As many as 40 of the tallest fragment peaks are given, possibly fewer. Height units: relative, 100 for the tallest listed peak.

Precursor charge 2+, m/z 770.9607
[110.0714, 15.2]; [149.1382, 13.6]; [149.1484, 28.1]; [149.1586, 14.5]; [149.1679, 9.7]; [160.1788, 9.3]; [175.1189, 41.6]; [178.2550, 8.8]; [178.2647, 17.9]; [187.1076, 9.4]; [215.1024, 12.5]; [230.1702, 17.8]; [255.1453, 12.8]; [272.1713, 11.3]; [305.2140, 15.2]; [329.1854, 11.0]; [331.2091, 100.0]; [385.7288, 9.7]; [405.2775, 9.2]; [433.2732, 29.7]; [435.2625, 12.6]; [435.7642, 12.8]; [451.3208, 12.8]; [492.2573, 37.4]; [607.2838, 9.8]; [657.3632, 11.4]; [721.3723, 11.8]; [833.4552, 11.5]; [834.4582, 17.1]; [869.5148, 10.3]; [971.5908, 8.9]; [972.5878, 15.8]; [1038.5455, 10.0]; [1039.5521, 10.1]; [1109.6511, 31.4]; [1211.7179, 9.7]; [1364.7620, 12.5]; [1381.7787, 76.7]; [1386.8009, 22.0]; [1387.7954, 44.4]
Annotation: imm(H) (110.0714), y1+ (175.1189), whole tag (305.2140), y3+ (331.2091), a1+ (405.2775), b1+ (433.2732), b5++ (435.2625), b5++ M+1 (435.7642), b3+ (657.3632), b5+ (869.5148), y9+ (971.5908)
Interpretation: [TMTpro]-QHSLVLLDVGR - 99%
Mods: a TMTpro tag on the N-terminus; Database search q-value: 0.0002; From protein: Obscurin (Obscn, A2AAJ9); Species: Mus musculus; Measured neutral mass: 1539.907 Da; Stretches of unproven order: L4-V5, L6-D8, V9-G10

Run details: The sample derives from Mus musculus. Sample details: material: heart. Proteolytic enzyme: trypsin. Tandem mass spectra were obtained on Orbitrap Fusion Lumos by means of HCD fragmentation.